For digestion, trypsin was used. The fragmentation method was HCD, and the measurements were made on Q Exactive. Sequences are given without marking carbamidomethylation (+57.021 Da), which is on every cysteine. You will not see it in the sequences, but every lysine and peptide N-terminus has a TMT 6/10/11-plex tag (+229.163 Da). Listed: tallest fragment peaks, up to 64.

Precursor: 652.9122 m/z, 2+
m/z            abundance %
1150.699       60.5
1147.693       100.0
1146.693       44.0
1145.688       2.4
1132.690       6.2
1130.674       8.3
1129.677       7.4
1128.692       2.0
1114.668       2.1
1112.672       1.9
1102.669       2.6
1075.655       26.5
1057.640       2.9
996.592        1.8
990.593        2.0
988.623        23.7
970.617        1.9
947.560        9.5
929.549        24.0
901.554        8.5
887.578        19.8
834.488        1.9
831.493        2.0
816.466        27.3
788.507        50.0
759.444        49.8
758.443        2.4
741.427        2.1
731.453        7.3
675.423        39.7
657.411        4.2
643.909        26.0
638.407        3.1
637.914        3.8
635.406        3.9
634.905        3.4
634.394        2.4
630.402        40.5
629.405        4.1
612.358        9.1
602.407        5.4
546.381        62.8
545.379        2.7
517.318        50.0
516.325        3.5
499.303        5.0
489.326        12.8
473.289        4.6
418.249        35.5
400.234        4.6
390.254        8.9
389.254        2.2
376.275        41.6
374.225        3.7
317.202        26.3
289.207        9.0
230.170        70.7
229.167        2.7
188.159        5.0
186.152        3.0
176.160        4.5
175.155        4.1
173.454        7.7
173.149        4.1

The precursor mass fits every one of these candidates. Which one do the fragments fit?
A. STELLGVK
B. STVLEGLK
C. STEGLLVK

STVLEGLK, labeled B. Matched fragment ions of the b and y series: 6 for A, 13 for B and 6 for C.

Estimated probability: 99%
Fragment assignments: whole tag = 230.170; a1 = 289.207; b1 = 317.202; y1 = 376.275; a2 = 390.254; b2 = 418.249; a3 = 489.326; b3-H2O = 499.303; b3 = 517.318; y3 = 546.381; a4 = 602.407; b4 = 630.402; prec-H2O^2+ = 643.909; y4-H2O = 657.411; y4 = 675.423; a5 = 731.453; b5-H2O = 741.427; b5 = 759.444; y5 = 788.507; b6 = 816.466; y6 = 887.578; a7 = 901.554; b7 = 929.549; y7-H2O = 970.617; y7 = 988.623